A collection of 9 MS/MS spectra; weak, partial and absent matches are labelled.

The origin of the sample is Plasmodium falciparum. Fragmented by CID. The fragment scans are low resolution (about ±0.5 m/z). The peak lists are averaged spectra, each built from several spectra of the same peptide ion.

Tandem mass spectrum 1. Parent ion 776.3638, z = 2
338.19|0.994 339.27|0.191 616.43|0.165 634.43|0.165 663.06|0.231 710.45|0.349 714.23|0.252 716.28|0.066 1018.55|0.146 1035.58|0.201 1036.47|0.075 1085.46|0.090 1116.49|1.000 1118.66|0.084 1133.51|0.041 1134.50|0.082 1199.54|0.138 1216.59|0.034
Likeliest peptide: VRYS[Phospho]KEIEEYR, 60%; or VRY[Phospho]SKEIEEYR, 15%; or VRYSKEIEEY[Phospho]R, 10%
Interpreted peaks (first sequence): 338.19 -> y2, 616.43 -> b5-H3PO4, 714.23 -> b5, 1035.58 -> y8-H3PO4, 1036.47 -> y8-H3PO4 isotope, 1085.46 -> b8, 1116.49 -> b9-H3PO4, 1133.51 -> y8

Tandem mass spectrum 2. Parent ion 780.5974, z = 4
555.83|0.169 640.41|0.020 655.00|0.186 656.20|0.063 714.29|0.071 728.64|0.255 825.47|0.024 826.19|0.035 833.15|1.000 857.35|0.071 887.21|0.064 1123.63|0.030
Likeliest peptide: GVMEHLEQQAQGFPEEFRDS[Phospho]PDVTHR, 50%; or GVMEHLEQQAQGFPEEFRDSPDVT[Phospho]HR, 5%
Interpreted peaks (first sequence): 555.83 -> y13+++, 655.00 -> b12++, 728.64 -> b13++, 833.15 -> y13++, 857.35 -> y14-H3PO4++, 1123.63 -> b10

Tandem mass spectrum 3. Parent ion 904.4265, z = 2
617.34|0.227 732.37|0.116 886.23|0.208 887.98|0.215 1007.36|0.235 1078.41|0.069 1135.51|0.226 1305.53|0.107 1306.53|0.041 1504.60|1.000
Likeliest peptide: TISELEQEFNNNNQK, 90%
Chemical formula: C75H118N22O30
Calculated monoisotopic mass: 1806.8384 Da
Intensity explained: 34%
Interpreted peaks: 617.34 -> y5, 1007.36 -> y8, 1135.51 -> y9, 1305.53 -> b11, 1306.53 -> b11 isotope

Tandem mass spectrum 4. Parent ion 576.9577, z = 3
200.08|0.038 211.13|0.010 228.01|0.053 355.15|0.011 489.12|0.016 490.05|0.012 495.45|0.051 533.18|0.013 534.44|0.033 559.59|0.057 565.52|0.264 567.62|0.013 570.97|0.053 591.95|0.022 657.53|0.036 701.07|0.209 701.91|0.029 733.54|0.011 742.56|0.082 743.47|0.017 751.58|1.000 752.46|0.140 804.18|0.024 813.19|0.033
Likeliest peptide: NLTSMDTILHNLNDK, 90%
Chemical formula: C72H121N21O26S
Calculated monoisotopic mass: 1727.8512 Da
Intensity explained: 69%
Interpreted peaks: 200.08 -> a2, 228.01 -> b2, 534.44 -> y9++, 570.97 -> prec-H2O+++, 591.95 -> y10++, 657.53 -> y11++, 701.07 -> y12++, 742.56 -> y13-H2O++, 751.58 -> y13++

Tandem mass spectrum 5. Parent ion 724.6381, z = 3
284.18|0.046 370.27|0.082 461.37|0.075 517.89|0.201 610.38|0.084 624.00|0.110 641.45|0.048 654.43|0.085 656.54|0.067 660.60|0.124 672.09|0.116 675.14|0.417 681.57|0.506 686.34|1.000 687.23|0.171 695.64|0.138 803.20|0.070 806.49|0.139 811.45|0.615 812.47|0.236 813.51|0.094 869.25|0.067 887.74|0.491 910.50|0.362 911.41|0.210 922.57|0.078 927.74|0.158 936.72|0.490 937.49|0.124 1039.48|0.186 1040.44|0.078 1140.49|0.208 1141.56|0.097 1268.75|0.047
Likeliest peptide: YHSS[Phospho]VLHQTEVTC[Carbamidomethyl]NTC[Carbamidomethyl]R, 50%; or YHS[Phospho]SVLHQTEVTC[Carbamidomethyl]NTC[Carbamidomethyl]R, 40%; or YHSSVLHQT[Phospho]EVTC[Carbamidomethyl]NTC[Carbamidomethyl]R, 5%
Interpreted peaks (first sequence): 284.18 -> b2-NH3, 370.27 -> b3-H2O, 654.43 -> b5, 681.57 -> b11++, 803.20 -> b13-H2O++, 806.49 -> b7-H3PO4, 811.45 -> y6, 812.47 -> y6 isotope, 869.25 -> b14++, 887.74 -> y15-H3PO4++, 910.50 -> y7, 911.41 -> y7 isotope, 936.72 -> y15++, 1039.48 -> y8, 1040.44 -> y8 isotope, 1140.49 -> y9, 1141.56 -> y9 isotope, 1268.75 -> y10

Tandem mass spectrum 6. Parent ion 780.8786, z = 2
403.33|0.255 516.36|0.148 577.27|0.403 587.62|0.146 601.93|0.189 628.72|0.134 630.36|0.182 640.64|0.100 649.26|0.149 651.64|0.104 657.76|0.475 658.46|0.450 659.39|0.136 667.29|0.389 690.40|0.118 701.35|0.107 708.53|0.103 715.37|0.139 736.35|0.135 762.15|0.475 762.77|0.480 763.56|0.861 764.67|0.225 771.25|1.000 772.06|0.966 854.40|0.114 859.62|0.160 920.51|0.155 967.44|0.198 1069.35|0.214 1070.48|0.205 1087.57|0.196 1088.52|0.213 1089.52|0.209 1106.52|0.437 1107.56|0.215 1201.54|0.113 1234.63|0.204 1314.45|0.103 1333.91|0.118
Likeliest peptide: INVQGEETLNNDSK, 90%
Chemical formula: C63H105N19O27
Calculated monoisotopic mass: 1559.7427 Da
Intensity explained: 28%
Interpreted peaks: 577.27 -> y5, 658.46 -> y12-H2O++, 667.29 -> y12++, 690.40 -> y6, 854.40 -> b8-NH3, 920.51 -> y8, 967.44 -> b9-NH3, 1088.52 -> y10-H2O, 1106.52 -> y10, 1107.56 -> y10 isotope, 1234.63 -> y11, 1333.91 -> y12

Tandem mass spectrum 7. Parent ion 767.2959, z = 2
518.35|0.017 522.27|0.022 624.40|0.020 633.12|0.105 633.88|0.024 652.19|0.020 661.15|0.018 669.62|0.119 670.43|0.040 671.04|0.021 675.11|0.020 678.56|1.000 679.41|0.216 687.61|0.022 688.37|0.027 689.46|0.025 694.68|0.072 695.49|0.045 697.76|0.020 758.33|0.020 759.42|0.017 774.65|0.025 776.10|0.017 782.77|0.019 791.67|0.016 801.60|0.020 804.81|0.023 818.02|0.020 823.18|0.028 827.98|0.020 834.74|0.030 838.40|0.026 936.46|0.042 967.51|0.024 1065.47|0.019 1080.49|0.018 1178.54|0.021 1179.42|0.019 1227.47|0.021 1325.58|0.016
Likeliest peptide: KFIES[Phospho]C[Carbamidomethyl]S[Phospho]AFER, 90%
Chemical formula: C60H94N16O25P2S
Calculated monoisotopic mass: 1532.5772 Da
Intensity explained: 2%
Interpreted peaks: 522.27 -> y4, 758.33 -> prec-H2O++

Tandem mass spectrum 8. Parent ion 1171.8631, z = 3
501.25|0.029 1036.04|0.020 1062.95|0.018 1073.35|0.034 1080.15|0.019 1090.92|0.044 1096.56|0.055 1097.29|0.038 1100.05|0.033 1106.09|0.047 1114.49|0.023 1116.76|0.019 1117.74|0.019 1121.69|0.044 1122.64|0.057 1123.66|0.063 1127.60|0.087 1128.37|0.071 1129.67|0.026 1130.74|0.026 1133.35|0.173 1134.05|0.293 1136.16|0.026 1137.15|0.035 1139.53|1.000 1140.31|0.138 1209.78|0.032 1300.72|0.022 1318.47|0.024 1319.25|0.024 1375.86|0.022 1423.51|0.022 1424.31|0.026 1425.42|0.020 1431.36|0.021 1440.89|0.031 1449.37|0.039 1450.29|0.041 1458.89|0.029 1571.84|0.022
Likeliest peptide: FYNLQDEADHKNESFNFNGINGYKS[Phospho]PEKK, 85%
Chemical formula: C153H222N41O53P
Calculated monoisotopic mass: 3512.5674 Da
Intensity explained: 43%
Interpreted peaks: 501.25 -> y4, 1096.56 -> b9, 1136.16 -> b19++, 1139.53 -> prec-H3PO4+++, 1209.78 -> y20++, 1300.72 -> y11, 1318.47 -> y23-H3PO4++, 1375.86 -> y24-H3PO4++

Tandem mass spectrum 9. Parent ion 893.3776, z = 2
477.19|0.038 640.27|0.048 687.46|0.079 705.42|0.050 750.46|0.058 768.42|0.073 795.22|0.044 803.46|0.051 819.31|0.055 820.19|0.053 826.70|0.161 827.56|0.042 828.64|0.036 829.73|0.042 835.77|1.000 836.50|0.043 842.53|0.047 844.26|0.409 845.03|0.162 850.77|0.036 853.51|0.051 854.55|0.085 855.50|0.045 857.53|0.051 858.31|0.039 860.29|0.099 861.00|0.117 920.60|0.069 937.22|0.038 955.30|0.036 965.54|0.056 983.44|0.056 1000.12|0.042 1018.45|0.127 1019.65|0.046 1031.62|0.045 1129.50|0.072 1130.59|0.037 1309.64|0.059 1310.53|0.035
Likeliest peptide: TPDYYQSQSS[Phospho]FVQR, 50%; or TPDYYQSQS[Phospho]SFVQR, 45%
Interpreted peaks (first sequence): 477.19 -> b4, 640.27 -> b5, 705.42 -> y6-H3PO4, 750.46 -> b6-H2O, 768.42 -> b6, 803.46 -> y6, 844.26 -> prec-H3PO4++, 920.60 -> y8-H3PO4, 965.54 -> b8-H2O, 983.44 -> b8, 1018.45 -> y8, 1019.65 -> y8 isotope, 1129.50 -> y9-NH3, 1130.59 -> y9-NH3 isotope, 1309.64 -> y10, 1310.53 -> y10 isotope